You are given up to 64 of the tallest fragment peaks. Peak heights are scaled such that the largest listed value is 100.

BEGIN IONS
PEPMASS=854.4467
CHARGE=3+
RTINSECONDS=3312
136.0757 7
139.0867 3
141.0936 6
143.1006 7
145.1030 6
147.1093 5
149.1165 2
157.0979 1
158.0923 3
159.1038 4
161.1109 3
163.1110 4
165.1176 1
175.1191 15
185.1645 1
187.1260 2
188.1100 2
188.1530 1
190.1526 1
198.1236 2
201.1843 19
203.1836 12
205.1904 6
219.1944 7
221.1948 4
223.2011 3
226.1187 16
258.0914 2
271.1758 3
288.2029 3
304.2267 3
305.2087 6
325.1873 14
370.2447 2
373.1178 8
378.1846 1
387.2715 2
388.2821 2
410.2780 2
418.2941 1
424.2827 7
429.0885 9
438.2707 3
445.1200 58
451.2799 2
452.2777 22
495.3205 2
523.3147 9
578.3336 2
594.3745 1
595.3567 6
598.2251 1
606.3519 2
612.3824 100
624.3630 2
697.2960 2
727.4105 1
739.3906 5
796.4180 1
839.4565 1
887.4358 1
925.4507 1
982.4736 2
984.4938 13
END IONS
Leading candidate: (itraq8)-FATDGEGYK(itraq8)PC(cam)DPQVIR
Probability correct: 0.99
PTMs: an iTRAQ 8-plex tag on the N-terminus, an iTRAQ 8-plex tag on K9 and carbamidomethylation on C11
Calculated mass: 2560.3205 Da
Share of listed intensity explained: 59%
Cleavages seen: 14 of 16
Protein match: Spectrin beta chain (Sptbn1, A6JQC5)
Protein positions: 594-610
Neutral mass: 2560.318 Da
Peak assignments:
| m/z | ion |
|---|---|
| 175.1191 | y1 |
| 288.2029 | y2 |
| 387.2715 | y3 |
| 612.3824 | y5 |
| 727.4105 | y6 |
| 887.4358 | y7 |
| 984.4938 | y8 |
| 452.2777 | b1 |
| 523.3147 | b2 |
| 624.3630 | b3 |
| 739.3906 | b4 |
| 796.4180 | b5 |
| 925.4507 | b6 |
| 982.4736 | b7 |
| 158.0923 | y1-NH3 |
| 271.1758 | y2-NH3 |
| 370.2447 | y3-NH3 |
| 595.3567 | y5-NH3 |
| 606.3519 | b3-H2O |
| 424.2827 | a1 |
| 495.3205 | a2 |
| 198.1236 | int PQ-CO |
| 226.1187 | int PQ |
| 258.0914 | int PC(cam) |
| 325.1873 | int PQV |
| 373.1178 | int PC(cam)D |
| 438.2707 | int PQVI |
| 598.2251 | int PC(cam)DPQ |
| 697.2960 | int PC(cam)DPQV |
| 136.0757 | Imm-Y |
| 305.2087 | tag ion |

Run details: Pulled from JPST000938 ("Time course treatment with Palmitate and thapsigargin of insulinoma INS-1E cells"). The sample was prepared from Rattus rattus. Conditions of this sample: material: INS-1E insulinoma cells; strain: INS-1E. Cleaved with trypsin. Instrument used: LTQ Orbitrap Velos. Fragmentation used: HCD.